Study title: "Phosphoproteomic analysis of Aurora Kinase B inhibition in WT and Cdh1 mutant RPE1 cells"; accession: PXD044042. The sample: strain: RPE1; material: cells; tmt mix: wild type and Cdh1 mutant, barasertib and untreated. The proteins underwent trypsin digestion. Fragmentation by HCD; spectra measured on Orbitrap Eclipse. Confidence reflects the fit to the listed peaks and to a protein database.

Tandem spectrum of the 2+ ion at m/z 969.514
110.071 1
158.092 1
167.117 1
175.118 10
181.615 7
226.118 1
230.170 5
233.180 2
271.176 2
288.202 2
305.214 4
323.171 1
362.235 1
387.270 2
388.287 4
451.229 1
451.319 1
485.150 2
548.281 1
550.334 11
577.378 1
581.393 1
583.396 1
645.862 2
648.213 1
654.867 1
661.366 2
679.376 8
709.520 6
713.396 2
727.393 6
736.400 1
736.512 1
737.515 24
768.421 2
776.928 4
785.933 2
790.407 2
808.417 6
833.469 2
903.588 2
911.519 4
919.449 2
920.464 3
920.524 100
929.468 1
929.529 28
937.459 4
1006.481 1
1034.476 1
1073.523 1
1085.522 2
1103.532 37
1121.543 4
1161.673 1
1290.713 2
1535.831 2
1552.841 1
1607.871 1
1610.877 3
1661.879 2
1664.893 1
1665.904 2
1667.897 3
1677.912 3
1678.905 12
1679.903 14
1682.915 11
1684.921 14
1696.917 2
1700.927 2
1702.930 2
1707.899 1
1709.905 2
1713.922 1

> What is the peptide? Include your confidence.
1) [TMTpro]-K[TMTpro]PS[Phospho]EEEYVIR 99%

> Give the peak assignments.
y1-NH3: 158.09
y1: 175.12
y2-NH3: 271.18
y2: 288.20
whole tag: 305.21
y3: 387.27
y4: 550.33
b6-H3PO4 2+: 645.86
y5-H2O: 661.37
y5: 679.38
a1: 709.52
b7-H3PO4 2+: 727.39
b1: 737.52
b8-H3PO4 2+: 776.93
y6-H2O: 790.41
y6: 808.42
b9-H3PO4 2+: 833.47
b3-H3PO4: 903.59
y7-H2O: 919.45
precursor-H3PO4 2+: 920.52
y7: 937.46
y8-H3PO4: 1006.48
y9-H3PO4: 1103.53
b5-H3PO4: 1161.67
b6-H3PO4: 1290.71
b8-H3PO4: 1552.84

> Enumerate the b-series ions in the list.
b1.

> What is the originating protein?
Rho guanine nucleotide exchange factor 6 (ARHGEF6, Q15052), residues 638 to 647.